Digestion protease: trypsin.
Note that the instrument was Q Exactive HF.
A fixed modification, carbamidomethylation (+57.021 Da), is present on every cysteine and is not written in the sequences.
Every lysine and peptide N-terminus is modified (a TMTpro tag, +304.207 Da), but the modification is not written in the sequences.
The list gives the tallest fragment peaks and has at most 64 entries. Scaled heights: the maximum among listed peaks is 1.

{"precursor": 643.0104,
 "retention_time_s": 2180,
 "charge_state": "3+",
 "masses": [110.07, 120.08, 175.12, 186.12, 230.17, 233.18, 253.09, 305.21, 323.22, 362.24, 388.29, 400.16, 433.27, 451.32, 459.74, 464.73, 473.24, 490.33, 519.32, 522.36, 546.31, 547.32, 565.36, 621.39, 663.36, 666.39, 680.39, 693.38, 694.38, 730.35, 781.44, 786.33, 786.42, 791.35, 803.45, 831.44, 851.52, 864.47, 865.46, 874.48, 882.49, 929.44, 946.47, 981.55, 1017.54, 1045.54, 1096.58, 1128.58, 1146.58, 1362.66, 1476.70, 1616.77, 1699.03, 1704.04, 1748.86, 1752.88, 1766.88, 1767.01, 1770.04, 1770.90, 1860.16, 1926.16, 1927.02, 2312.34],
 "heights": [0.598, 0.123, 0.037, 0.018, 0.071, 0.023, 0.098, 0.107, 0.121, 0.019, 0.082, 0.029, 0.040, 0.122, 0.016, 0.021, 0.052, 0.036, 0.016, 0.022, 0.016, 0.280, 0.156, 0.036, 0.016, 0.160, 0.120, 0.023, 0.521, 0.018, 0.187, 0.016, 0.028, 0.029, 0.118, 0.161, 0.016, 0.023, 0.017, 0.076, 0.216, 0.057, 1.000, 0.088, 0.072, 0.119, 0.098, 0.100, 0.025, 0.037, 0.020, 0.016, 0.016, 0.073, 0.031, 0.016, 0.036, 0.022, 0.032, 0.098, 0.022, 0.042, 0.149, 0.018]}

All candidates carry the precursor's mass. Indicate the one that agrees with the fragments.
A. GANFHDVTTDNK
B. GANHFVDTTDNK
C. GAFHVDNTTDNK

A
Ion types: b and y; matched: 17 for A, 14 for B and 11 for C.

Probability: 99%
Assigned peaks:
mz,ion
110.07,imm H
120.08,imm F
253.09,int. HD
305.21,cleaved tag
362.24,b1
400.16,int. FHD
433.27,b2
451.32,y1
464.73,b6-H2O^2+
519.32,a3
547.32,b3
565.36,y2
663.36,y3-NH3
666.39,a4
680.39,y3
694.38,b4
730.35,b11-NH3^2+
781.44,y4
803.45,a5
831.44,b5
864.47,y5-H2O
865.46,y5-NH3
882.49,y5
929.44,b6-NH3
946.47,b6
981.55,y6
1017.54,a7
1045.54,b7
1096.58,y7
1128.58,b8-H2O
1146.58,b8
1362.66,b10
1476.70,b11
1927.02,p